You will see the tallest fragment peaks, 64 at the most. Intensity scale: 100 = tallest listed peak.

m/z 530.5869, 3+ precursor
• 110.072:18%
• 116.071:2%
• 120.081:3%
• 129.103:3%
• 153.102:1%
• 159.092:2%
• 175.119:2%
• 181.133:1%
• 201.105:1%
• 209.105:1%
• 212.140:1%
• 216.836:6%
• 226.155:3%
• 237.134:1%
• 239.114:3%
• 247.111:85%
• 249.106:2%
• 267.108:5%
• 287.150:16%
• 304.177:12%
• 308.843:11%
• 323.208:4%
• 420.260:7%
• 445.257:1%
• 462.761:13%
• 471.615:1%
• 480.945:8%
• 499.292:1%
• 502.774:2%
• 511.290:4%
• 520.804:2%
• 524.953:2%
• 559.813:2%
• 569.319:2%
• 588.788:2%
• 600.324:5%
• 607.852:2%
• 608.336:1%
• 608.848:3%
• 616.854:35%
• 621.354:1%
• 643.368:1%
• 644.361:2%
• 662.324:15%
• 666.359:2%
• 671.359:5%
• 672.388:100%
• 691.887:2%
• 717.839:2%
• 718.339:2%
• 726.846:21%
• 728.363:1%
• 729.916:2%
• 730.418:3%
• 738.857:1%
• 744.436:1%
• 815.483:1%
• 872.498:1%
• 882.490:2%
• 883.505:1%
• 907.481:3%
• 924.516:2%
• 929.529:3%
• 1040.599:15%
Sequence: HEFIRSESENWR
Match probability: 90%
PTMs: none; Chemical formula: C69H100N22O22; Calculated monoisotopic mass: 1588.7383 Da; Cleavages seen: 4 of 11; Source protein: GRB10-interacting GYF protein 2 (Gigyf2, Q6Y7W8); Organism: Mus musculus; Precursor neutral mass: 1588.739 Da; Residues whose order the peaks leave open: I4-W11
Marked peaks: y1 = 175.119 | y9++ = 588.788 | y10++ = 662.324 | y11++ = 726.846 | b2 = 267.108 | y11-H2O++ = 717.839 | y11-NH3++ = 718.339 | a2 = 239.114 | Imm-H = 110.072 | Imm-F = 120.081 | Imm-W = 159.092

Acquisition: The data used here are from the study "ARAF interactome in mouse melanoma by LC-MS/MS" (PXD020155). The material is from Mus musculus. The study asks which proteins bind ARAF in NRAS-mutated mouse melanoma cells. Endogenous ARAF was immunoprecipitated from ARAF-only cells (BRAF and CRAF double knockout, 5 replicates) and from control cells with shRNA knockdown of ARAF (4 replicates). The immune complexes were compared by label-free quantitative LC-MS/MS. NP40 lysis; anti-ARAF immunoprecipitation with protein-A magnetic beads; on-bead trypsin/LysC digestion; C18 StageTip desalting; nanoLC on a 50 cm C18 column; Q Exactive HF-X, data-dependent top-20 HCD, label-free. Conditions of this sample: strain: NRAS-mutated mouse melanoma cells; material: cultured melanoma cells; medium: HAM F-12 with 10% fetal bovine serum; extract: anti-ARAF immunoprecipitation, on-bead tryptic digest. Protease used: trypsin. Fragmentation was carried out by HCD, with Q Exactive HF-X as the instrument.